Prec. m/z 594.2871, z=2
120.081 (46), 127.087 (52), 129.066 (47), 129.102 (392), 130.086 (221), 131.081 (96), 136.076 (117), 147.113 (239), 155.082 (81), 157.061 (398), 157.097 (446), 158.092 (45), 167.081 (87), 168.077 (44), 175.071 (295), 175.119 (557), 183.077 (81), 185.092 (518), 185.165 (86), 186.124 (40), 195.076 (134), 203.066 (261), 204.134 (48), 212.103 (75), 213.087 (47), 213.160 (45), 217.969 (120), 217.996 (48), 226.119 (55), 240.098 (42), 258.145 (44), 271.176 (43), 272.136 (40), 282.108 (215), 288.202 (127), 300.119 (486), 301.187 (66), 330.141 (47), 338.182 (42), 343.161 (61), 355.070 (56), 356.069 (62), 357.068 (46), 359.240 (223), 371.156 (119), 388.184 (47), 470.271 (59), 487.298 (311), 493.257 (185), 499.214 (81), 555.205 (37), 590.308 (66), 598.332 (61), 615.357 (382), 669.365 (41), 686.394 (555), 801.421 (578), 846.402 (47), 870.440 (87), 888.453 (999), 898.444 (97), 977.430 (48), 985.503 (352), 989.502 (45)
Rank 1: SDPSDAQQALR
How sure: 99%
Mods: none
Monoisotopic mass: 1186.5578 Da
Mass error: +1.5 ppm
Share of listed intensity explained: 68%
Protein: Lamina-associated polypeptide 2, isoforms alpha/zeta (Tmpo, Q61033)
Taxon: Mus musculus
Precursor neutral mass: 1186.560 Da
Fragment matches:
120.081 46 none
127.087 52 none
129.066 47 none
129.102 392 none
130.086 221 none
131.081 96 none
136.076 117 none
147.113 239 none
155.082 81 none
157.061 398 none
157.097 446 int. PS-28
158.092 45 y_1-17
167.081 87 int. PS-18
168.077 44 none
175.071 295 a_2
175.119 557 y_1
183.077 81 none
185.092 518 int. PS
185.165 86 none
186.124 40 none
195.076 134 none
203.066 261 b_2
204.134 48 none
212.103 75 none
213.087 47 int. DP
213.160 45 none
217.969 120 none
217.996 48 none
226.119 55 none
240.098 42 none
258.145 44 none
271.176 43 y_2-17
272.136 40 none
282.108 215 b_3-18
288.202 127 y_2
300.119 486 b_3
301.187 66 none
330.141 47 none
338.182 42 none
343.161 61 none
355.070 56 none
356.069 62 none
357.068 46 none
359.240 223 y_3
371.156 119 int. PSDA
388.184 47 none
470.271 59 y_4-17
487.298 311 y_4
493.257 185 y_9^2
499.214 81 int. PSDAQ
555.205 37 b_6-18
590.308 66 none
598.332 61 y_5-17
615.357 382 y_5
669.365 41 y_6-17
686.394 555 y_6
801.421 578 y_7
846.402 47 none
870.440 87 y_8-18
888.453 999 y_8
898.444 97 none
977.430 48 none
985.503 352 y_9
989.502 45 none

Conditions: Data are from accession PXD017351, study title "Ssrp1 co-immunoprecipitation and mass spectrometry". The sample was obtained from Mus musculus. Sample details: strain: E14 embryonic stem cells; material: cells; treatment: bait: 3HA-Ssrp1; extract: anti-HA immunoprecipitation. Proteins were proteolysed with trypsin. The instrument in this experiment was Q Exactive; ions were fragmented by HCD.